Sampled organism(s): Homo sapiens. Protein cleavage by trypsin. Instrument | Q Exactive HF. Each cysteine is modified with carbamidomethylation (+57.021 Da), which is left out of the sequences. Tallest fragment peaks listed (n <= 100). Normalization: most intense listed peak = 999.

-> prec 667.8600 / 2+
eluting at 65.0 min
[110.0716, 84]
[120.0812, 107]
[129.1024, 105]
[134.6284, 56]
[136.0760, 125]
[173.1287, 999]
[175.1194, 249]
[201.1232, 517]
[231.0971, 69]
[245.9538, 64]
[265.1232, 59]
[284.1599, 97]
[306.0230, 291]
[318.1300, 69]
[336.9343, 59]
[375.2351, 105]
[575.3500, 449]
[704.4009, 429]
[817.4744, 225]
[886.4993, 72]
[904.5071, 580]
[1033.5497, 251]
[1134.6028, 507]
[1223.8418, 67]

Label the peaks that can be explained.
175.1194: y1, 375.2351: y3, 575.3500: y5, 704.4009: y6, 817.4744: y7, 904.5071: y8, 1033.5497: y9, 1134.6028: y10, 201.1232: b2, 886.4993: y8-H2O, 284.1599: b3-H2O, 173.1287: a2, 231.0971: internal TE, 318.1300: internal TES

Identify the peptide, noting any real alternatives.
SLTESLESILSR 99%

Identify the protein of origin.
TBC1 domain family member 1 (TBC1D1, Q86TI0), residues 503 to 514.